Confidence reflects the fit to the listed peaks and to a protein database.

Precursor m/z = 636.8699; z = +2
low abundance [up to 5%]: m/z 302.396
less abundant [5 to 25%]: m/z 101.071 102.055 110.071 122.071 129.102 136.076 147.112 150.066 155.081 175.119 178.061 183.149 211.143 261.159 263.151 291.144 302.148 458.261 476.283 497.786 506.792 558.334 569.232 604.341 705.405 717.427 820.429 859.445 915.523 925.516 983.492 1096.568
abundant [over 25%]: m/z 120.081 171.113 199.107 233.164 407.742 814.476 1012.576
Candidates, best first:
1. LFPTPLQTLSR: very strong, 99%
Modified residues: none
Calculated mass: 1271.7238 Da
Precursor error: +1.2 ppm
Intensity explained: 67%
Bonds covered: 7 of 10
Observed mass: 1271.725 Da
Order not shown by the fragments: L1-F2, T8-S10
What each peak is:
- 101.071: Imm-Q
- 120.081: Imm-F
- 171.113: internal PT-28
- 175.119: y1
- 183.149: internal PL-28
- 199.107: internal PT
- 211.143: internal PL
- 233.164: a2
- 261.159: b2
- 407.742: y7^2
- 458.261: y8^2
- 476.283: y4
- 497.786: y9-18^2
- 506.792: y9^2
- 604.341: y5
- 717.427: y6
- 814.476: y7
- 915.523: y8
- 1012.576: y9

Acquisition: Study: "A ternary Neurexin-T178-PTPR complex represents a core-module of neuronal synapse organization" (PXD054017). Species in the dataset: Mus musculus and Rattus norvegicus. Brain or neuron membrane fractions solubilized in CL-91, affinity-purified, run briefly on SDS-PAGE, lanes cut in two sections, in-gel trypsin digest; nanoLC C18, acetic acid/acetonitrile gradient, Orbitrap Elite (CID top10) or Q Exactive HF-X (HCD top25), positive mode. Sample conditions: material: brain membrane fraction; treatment: none (input membranes); method: Q Exactive HF-X, HCD top25. Protease used: trypsin. Fragmented by HCD.